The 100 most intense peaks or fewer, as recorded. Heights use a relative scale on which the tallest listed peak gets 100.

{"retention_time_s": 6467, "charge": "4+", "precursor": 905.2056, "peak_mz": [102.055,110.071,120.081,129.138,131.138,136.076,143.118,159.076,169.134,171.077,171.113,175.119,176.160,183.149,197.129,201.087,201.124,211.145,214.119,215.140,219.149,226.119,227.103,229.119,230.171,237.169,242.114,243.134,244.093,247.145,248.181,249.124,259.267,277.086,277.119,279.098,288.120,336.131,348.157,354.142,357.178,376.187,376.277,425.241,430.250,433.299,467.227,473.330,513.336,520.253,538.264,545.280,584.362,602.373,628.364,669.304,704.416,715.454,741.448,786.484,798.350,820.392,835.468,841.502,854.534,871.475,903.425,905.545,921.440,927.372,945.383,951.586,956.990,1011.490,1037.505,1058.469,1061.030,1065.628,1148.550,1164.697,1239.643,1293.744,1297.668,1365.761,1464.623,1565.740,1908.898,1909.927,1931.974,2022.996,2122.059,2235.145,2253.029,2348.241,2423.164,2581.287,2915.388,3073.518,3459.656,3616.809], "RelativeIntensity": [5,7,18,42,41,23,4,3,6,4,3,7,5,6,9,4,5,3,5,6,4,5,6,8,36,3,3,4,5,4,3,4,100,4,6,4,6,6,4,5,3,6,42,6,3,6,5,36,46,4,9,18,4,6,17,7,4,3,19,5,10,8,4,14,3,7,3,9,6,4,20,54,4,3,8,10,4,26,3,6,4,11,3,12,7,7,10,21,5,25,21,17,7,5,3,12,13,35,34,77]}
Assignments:
376.277 → y1+
513.336 → y2+
628.364 → y3+
741.448 → y4+
854.534 → y5+
951.586 → y6+
1065.628 → y7+
1164.697 → y8+
1293.744 → y9+
354.142 → b3+
467.227 → b4+
538.264 → b5+
669.304 → b6+
798.350 → b7+
945.383 → b8+
1058.469 → b9+
1464.623 → b13+
336.131 → b3-H2O+
520.253 → b5-H2O+
927.372 → b8-H2O+
102.055 → a1+
244.093 → int DAG
288.120 → int SAE
348.157 → int AEF
357.178 → int DAGI
376.187 → int EFV
110.071 → H immonium
120.081 → F immonium
136.076 → Y immonium
230.171 → tag ion
129.138 → tag reporter
131.138 → tag reporter
Sequence: ESHLAMEM[Oxidation]LYDAGIITSAEFVEVNPILDHK[TMT6plex]
Assignment confidence: 98%
Other contenders: none close
Theoretical neutral mass: 3616.7996 Da; Precursor error: -1.7 ppm; Share of listed intensity explained: 42%; Cleavages seen: 17 of 29; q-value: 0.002; Precursor neutral mass: 3616.793 Da; Residues whose order the peaks leave open: E1-H3, Y10-G13, I14-V21

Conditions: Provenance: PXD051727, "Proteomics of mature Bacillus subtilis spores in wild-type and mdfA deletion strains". The sample material stems from Bacillus subtilis PY79. Sample conditions: strain: PY79; material: mature spores; extract: high pH reversed-phase peptide fraction; fraction: 3. The digesting enzyme was trypsin. Run on Orbitrap Fusion.